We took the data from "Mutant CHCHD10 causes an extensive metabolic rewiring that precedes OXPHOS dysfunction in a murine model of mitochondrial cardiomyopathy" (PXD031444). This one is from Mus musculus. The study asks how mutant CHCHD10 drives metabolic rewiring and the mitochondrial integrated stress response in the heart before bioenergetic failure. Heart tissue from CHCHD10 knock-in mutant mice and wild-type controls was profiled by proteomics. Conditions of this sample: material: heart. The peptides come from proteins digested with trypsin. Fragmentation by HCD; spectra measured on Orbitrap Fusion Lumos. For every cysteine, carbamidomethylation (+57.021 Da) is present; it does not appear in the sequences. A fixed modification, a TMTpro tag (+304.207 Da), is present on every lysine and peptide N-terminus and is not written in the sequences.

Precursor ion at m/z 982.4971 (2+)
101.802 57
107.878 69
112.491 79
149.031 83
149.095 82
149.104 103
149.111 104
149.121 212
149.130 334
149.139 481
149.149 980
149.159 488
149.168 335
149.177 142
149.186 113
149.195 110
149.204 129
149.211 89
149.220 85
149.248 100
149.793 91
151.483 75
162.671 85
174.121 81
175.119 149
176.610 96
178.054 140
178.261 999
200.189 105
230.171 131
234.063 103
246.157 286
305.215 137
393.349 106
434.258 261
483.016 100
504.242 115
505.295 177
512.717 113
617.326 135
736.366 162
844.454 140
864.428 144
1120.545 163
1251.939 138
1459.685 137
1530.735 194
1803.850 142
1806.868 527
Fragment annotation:
ion	m/z
y1+	175.12
y2+	246.16
cleaved tag	305.22
b1+	434.26
y4+	504.24
b2+	505.30
y5+	617.33
b4+	736.37
y7+	844.45
b5+	864.43
b7+	1120.55
y13+	1530.74
Sequences that fit: {"EAACQQQVQIEEAR": "99%"}
Mods: only the fixed ones; Molecular formula: C74[13C]7H135N23[15N]2O29S; Calculated monoisotopic mass: 1962.9754 Da; Intensity explained: 22%; Cleavages seen: 9 of 13; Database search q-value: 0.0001; Precursor neutral mass: 1962.980 Da; Order taken from the database: A3-C4, V8-Q9